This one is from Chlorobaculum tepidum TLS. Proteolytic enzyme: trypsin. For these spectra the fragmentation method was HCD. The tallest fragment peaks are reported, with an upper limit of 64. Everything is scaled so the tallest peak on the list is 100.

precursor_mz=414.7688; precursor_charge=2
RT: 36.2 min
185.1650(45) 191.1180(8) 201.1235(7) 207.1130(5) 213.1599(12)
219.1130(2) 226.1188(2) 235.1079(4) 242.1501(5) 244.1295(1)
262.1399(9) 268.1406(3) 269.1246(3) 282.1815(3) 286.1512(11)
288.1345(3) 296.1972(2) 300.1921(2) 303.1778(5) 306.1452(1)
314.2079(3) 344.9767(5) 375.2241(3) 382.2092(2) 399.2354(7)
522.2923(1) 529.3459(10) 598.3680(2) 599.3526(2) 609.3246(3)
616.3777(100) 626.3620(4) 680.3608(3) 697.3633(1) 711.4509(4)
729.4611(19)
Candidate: VLSIIQR
Estimated probability: 0.98
Elemental formula: C37H69N11O10 | Calculated mass: 827.5229 Da | Intensity explained: 79% | Cleavages seen: 4 of 6 | Source protein: Beta sliding clamp (dnaN, Q8KGG7) | Position in protein: 203-209 | Protein's organism: Chlorobaculum tepidum | Measured neutral mass: 827.523 Da | Order not shown by the fragments: Q6-R7
Peak assignments:
185.1650(45)[a2+] 191.1180(8)[unassigned] 201.1235(7)[int. LS] 207.1130(5)[unassigned] 213.1599(12)[b2+]
219.1130(2)[unassigned] 226.1188(2)[unassigned] 235.1079(4)[unassigned] 242.1501(5)[int. IQ] 244.1295(1)[unassigned]
262.1399(9)[unassigned] 268.1406(3)[unassigned] 269.1246(3)[unassigned] 282.1815(3)[b3-H2O+] 286.1512(11)[y2-NH3+]
288.1345(3)[unassigned] 296.1972(2)[int. LSI-H2O] 300.1921(2)[b3+] 303.1778(5)[y2+] 306.1452(1)[unassigned]
314.2079(3)[int. LSI] 344.9767(5)[unassigned] 375.2241(3)[unassigned] 382.2092(2)[unassigned] 399.2354(7)[y3-NH3+]
522.2923(1)[unassigned] 529.3459(10)[y4+] 598.3680(2)[y5-H2O+] 599.3526(2)[y5-NH3+] 609.3246(3)[unassigned]
616.3777(100)[y5+] 626.3620(4)[unassigned] 680.3608(3)[unassigned] 697.3633(1)[unassigned] 711.4509(4)[y6-H2O+]
729.4611(19)[y6+]